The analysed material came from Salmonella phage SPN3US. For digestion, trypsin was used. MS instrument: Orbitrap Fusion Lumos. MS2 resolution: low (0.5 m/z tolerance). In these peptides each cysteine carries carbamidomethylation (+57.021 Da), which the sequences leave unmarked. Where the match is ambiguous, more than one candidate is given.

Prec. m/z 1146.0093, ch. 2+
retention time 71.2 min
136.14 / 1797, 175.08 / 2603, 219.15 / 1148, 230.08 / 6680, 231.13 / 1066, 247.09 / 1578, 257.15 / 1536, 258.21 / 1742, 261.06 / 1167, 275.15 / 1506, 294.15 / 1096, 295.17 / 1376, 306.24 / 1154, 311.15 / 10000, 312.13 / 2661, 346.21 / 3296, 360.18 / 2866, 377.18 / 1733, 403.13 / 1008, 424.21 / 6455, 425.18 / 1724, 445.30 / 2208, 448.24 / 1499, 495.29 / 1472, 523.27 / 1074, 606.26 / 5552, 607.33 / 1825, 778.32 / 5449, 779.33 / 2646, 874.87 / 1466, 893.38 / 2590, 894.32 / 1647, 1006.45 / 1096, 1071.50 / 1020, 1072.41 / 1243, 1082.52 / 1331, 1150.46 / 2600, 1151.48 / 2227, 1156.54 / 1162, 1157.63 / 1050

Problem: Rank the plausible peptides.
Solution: {"YM[Oxidation]LVDGQGNFGSIDGDSAAAMR": "99%"}

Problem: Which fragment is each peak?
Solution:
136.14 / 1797 ?, 175.08 / 2603 y1, 219.15 / 1148 ?, 230.08 / 6680 ?, 231.13 / 1066 ?, 247.09 / 1578 ?, 257.15 / 1536 ?, 258.21 / 1742 ?, 261.06 / 1167 ?, 275.15 / 1506 ?, 294.15 / 1096 ?, 295.17 / 1376 ?, 306.24 / 1154 y2, 311.15 / 10000 b2, 312.13 / 2661 ?, 346.21 / 3296 ?, 360.18 / 2866 y3-NH3, 377.18 / 1733 y3, 403.13 / 1008 ?, 424.21 / 6455 b3, 425.18 / 1724 b3 iso1, 445.30 / 2208 ?, 448.24 / 1499 y4, 495.29 / 1472 a4, 523.27 / 1074 b4, 606.26 / 5552 y6, 607.33 / 1825 y6 iso1, 778.32 / 5449 y8, 779.33 / 2646 y8 iso1, 874.87 / 1466 ?, 893.38 / 2590 y9, 894.32 / 1647 y9 iso1, 1006.45 / 1096 y10, 1071.50 / 1020 ?, 1072.41 / 1243 ?, 1082.52 / 1331 ?, 1150.46 / 2600 y12, 1151.48 / 2227 y12 iso1, 1156.54 / 1162 ?, 1157.63 / 1050 ?

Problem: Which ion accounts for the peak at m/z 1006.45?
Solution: The signal at m/z 1006.45 is annotated y10: the last 10 residues (IDGDSAAAMR), charge 1+.

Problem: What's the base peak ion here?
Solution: mz=311.15; ion=b2; description=the first 2 residues (YM), charge 1+